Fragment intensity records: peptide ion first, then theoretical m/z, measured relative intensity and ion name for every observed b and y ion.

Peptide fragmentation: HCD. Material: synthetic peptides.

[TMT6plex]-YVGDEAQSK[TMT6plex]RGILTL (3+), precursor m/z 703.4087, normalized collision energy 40
- 132.102,"10" = y1
- 233.150,"35" = y2
- 346.234,"1" = y3
- 393.234,"100" = b1
- 492.302,"36" = b2
- 515.353,"4" = y7^2
- 549.323,"14" = b3
- 558.869,"4" = y8^2
- 622.898,"2" = y9^2
- 658.417,"18" = y10^2
- 664.350,"95" = b4
- 672.440,"6" = y6
- 718.893,"10" = b9^2
- 722.938,"31" = y11^2
- 793.393,"43" = b5
- 808.962,"12" = y13^2
- 825.454,"1" = b11^2
- 858.496,"15" = y14^2
- 864.430,"17" = b6
- 992.489,"9" = b7
- 1029.698,"2" = y7
- 1079.521,"3" = b8
- 1116.730,"5" = y8
- 1244.789,"2" = y9
- 1315.826,"3" = y10
- 1616.917,"3" = y13

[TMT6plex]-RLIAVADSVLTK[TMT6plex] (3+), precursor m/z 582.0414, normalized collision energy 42
- 193.639,"3" = b1^2
- 250.181,"2" = b2^2
- 306.723,"4" = b3^2
- 342.242,"16" = b4^2
- 376.276,"37" = y1
- 386.271,"4" = b1
- 391.776,"15" = b5^2
- 427.295,"11" = b6^2
- 477.323,"79" = y2
- 484.808,"100" = b7^2
- 499.355,"2" = b2
- 528.324,"32" = b8^2
- 577.858,"5" = b9^2
- 590.407,"53" = y3
- 612.439,"3" = b3
- 683.477,"10" = b4
- 689.476,"6" = y4
- 776.508,"8" = y5
- 782.545,"5" = b5
- 853.582,"3" = b6
- 891.535,"3" = y6
- 962.572,"2" = y7
- 968.609,"19" = b7
- 1055.641,"9" = b8
- 1154.709,"3" = b9

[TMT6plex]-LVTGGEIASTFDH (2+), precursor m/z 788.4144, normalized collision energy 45
- 156.077,"100" = y1
- 271.104,"30" = y2
- 343.254,"55" = b1
- 418.172,"4" = y3
- 442.323,"31" = b2
- 519.220,"1" = y4
- 543.370,"11" = b3
- 600.392,"9" = b4
- 657.413,"20" = b5
- 786.456,"51" = b6
- 899.540,"7" = b7
- 970.577,"2" = b8

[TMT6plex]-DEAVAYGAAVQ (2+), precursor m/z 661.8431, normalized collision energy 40
- 147.076,"50" = y1
- 246.145,"15" = y2
- 345.197,"10" = b1
- 474.240,"19" = b2
- 545.277,"46" = b3
- 644.345,"67" = b4
- 715.382,"100" = b5
- 878.446,"11" = b6
- 935.467,"30" = b7
- 1006.504,"13" = b8
- 1077.541,"4" = b9

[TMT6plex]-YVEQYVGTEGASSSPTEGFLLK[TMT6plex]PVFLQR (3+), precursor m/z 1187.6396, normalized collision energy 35
- 175.119,"31" = y1
- 303.178,"7" = y2
- 393.234,"50" = b1
- 416.262,"10" = y3
- 492.302,"35" = b2
- 558.858,"9" = y7^2
- 563.330,"14" = y4
- 615.400,"7" = y8^2
- 621.345,"49" = b3
- 662.398,"4" = y5
- 671.942,"6" = y9^2
- 745.476,"4" = y10^2
- 749.403,"78" = b4
- 759.451,"100" = y6
- 773.987,"17" = y11^2
- 838.508,"4" = y12^2
- 912.466,"77" = b5
- 937.559,"22" = y14^2
- 981.075,"6" = y15^2
- 1011.535,"62" = b6
- 1024.591,"4" = y16^2
- 1068.107,"4" = y17^2
- 1068.556,"28" = b7
- 1103.625,"2" = y18^2
- 1116.709,"31" = y7
- 1132.136,"5" = y19^2
- 1169.604,"13" = b8
- 1229.793,"20" = y8
- 1275.692,"6" = y22^2
- 1298.647,"14" = b9
- 1325.226,"2" = y23^2
- 1342.877,"12" = y9
- 1355.668,"7" = b10
- 1401.734,"4" = b22^2
- 1426.705,"10" = b11
- 1489.946,"4" = y10
- 1513.737,"6" = b12
- 1546.967,"15" = y11
- 1600.769,"4" = b13
- 1676.010,"5" = y12
- 1687.801,"6" = b14
- 1693.900,"2" = b27^2
- 1777.057,"3" = y13
- 1874.110,"13" = y14
- 1961.142,"3" = y15